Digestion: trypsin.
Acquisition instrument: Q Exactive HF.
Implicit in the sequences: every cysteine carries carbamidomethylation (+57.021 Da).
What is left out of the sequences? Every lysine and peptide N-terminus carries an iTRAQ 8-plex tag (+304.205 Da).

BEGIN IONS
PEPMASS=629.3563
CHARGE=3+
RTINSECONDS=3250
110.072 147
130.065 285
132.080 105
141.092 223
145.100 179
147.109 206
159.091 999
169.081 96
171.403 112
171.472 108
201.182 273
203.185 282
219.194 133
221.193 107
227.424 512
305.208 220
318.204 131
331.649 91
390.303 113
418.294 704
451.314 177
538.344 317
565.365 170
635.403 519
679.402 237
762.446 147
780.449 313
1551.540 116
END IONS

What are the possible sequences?
IFNTWLGDPSK 0.99

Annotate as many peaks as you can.
159.091 (immonium W) | 305.208 (intact tag) | 318.204 (y3^2) | 390.303 (a1) | 418.294 (b1) | 451.314 (y1) | 538.344 (y2) | 565.365 (b2) | 635.403 (y3) | 679.402 (b3) | 762.446 (b4-H2O) | 780.449 (b4)

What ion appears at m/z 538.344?
The peak at m/z 538.344 is the ion y2, which here means the last 2 residues (SK), charge 1+.